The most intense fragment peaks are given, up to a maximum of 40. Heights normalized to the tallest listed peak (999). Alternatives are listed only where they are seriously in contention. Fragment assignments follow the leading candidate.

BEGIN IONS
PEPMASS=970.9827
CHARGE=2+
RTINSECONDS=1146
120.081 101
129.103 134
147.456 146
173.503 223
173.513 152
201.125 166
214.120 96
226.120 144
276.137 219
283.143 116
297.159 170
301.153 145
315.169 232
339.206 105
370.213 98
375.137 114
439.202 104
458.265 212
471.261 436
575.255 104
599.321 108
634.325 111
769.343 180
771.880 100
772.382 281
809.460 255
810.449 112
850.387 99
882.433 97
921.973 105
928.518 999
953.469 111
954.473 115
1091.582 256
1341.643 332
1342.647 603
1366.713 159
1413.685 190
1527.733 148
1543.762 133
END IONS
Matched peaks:
458.265 y4
928.518 y9
1091.582 y10
1366.713 y12
201.125 b2
315.169 b3
575.255 b5
850.387 b7
297.159 b3-H2O
339.206 internal PQI
375.137 internal NME
439.202 internal FQY
471.261 internal PGTSK
120.081 immonium F
First choice: VTNMEFQYPGTSKPQIT 90%
Theoretical neutral mass: 1939.9350 Da | Mass error: +8.2 ppm | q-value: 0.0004 | Species: Saccharomyces cerevisiae | Specificity: one end was not made by the enzyme | Residues whose order the peaks leave open: V1-T2, M4-E5, F6-Q7, P9-K13, P14-T17

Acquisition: The material is from Saccharomyces cerevisiae. Protease for the digest: trypsin. Ions fragmented via HCD.